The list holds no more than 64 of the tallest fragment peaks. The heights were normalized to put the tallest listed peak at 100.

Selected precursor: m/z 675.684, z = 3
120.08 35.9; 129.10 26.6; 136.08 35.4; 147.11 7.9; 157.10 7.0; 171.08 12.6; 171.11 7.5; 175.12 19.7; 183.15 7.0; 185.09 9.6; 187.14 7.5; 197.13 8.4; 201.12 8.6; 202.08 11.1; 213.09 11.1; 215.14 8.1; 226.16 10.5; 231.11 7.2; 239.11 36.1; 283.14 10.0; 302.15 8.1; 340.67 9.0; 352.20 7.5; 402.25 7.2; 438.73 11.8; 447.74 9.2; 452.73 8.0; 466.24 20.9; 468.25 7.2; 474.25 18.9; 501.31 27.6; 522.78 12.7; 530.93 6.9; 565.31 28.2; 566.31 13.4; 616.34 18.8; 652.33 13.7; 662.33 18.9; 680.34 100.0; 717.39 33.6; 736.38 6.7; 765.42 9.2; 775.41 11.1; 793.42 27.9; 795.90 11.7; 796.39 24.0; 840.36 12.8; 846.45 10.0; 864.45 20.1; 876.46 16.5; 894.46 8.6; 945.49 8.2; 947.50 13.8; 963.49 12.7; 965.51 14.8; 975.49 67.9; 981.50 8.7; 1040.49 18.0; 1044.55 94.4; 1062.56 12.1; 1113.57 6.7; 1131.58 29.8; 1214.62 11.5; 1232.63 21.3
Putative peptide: HTLNVDITSPT(-18.01)FTDVNLR, probability 0.85
Mods: dehydration on T11 | Calculated mass: 2024.0327 Da | Explained intensity: 67% | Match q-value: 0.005 | Protein: Vitellogenin domain-containing protein (apobb.1, A0A8C4GX89) | Species: Dicentrarchus labrax | Stretches of unproven order: H1-T2, N16-L17
Fragment matches:
mz,ion
120.08,F immonium
157.10,int SP-CO
175.12,y1+
185.09,int SP
187.14,int TL-CO
197.13,int TL-H2O
215.14,int TL
231.11,int T(-18.01)F
239.11,b2+
340.67,b6++
352.20,b3+
402.25,y3+
438.73,b8-H2O++
447.74,b8++
466.24,b4+
474.25,y8++
501.31,y4+
522.78,y9++
565.31,b5+
616.34,y5+
662.33,b6-H2O+
680.34,b6+
717.39,y6+
765.42,a7+
775.41,b7-H2O+
793.42,b7+
846.45,y7-H2O+
864.45,y7+
876.46,b8-H2O+
894.46,b8+
947.50,y8+
963.49,b9-H2O+
981.50,b9+
1044.55,y9+
1113.57,y10-H2O+
1131.58,y10+
1214.62,y11-H2O+
1232.63,y11+

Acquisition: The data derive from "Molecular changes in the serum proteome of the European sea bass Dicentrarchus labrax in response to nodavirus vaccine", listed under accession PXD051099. Sample origin: Dicentrarchus labrax. Sample conditions: material: blood serum. Digestion enzyme: trypsin. MS instrument: Orbitrap Exploris 480.